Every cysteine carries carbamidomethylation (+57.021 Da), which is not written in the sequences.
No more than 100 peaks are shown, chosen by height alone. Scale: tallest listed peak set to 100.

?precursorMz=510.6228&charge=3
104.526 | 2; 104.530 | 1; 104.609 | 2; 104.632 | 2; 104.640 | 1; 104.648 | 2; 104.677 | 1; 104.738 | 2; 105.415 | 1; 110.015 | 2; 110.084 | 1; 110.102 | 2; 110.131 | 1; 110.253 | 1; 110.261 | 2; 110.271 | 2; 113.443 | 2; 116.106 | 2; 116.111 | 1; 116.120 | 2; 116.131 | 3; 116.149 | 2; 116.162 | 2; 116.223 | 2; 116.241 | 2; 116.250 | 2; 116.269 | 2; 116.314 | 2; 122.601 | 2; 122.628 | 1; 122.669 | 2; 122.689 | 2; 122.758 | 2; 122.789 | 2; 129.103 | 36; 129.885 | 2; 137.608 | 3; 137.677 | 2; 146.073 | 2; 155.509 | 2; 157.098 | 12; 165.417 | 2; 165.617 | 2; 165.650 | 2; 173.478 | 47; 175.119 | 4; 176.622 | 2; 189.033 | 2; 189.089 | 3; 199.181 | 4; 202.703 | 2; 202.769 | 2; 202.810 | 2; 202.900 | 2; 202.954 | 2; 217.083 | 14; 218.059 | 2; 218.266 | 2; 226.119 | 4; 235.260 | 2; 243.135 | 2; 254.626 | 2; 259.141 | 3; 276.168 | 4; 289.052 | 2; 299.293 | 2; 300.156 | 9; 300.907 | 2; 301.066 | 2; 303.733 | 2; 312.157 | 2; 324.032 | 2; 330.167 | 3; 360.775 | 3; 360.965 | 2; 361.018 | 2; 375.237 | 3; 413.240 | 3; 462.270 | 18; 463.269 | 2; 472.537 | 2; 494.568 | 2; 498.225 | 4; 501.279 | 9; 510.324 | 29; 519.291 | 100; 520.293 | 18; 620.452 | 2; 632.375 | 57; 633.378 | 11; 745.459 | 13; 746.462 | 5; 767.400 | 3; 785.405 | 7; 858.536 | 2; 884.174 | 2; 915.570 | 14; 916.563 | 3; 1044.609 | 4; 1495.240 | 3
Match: GVSELEGLLLGSVTR - 0.99
Mods: none; Chemical formula: C66H116N18O23; Matched intensity: 63%; Backbone bonds with an ion: 11 of 14; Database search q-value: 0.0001; Protein: Universal stress protein family (DVU_0893, Q72DN6); Residues whose order the peaks leave open: G1-V2, S3-L5
Fragment assignments: a2 = 129.103; b2 = 157.098; y1 = 175.119; int(SE-CO) = 189.089; int(SE) = 217.083; b3-H2O = 226.119; int(EL) = 243.135; y2-NH3 = 259.141; y2 = 276.168; int(LEG) = 300.156; int(SEL-H2O) = 312.157; int(SEL) = 330.167; y3 = 375.237; int(LEGL) = 413.240; y4 = 462.270; y4 iso1 = 463.269; y5-H2O = 501.279; y5 = 519.291; y5 iso1 = 520.293; y6 = 632.375; y6 iso1 = 633.378; y7 = 745.459; y7 iso1 = 746.462; b8-H2O = 767.400; b8 = 785.405; y8 = 858.536; y9 = 915.570; y10 = 1044.609

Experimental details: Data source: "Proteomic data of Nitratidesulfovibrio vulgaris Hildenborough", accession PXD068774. Sample: Nitratidesulfovibrio vulgaris str. Hildenborough. Sample conditions: strain: Hildenborough DSM 644; material: whole cell pellet; treatment: no sulfamethoxazole; dose: 0 µM; medium: hydrogen, acetate, sulfate; time: day 31, late stationary phase; extract: tryptic digest of crude extract. Enzyme used for proteolysis: trypsin. MS/MS on Orbitrap Fusion, fragmentation by HCD.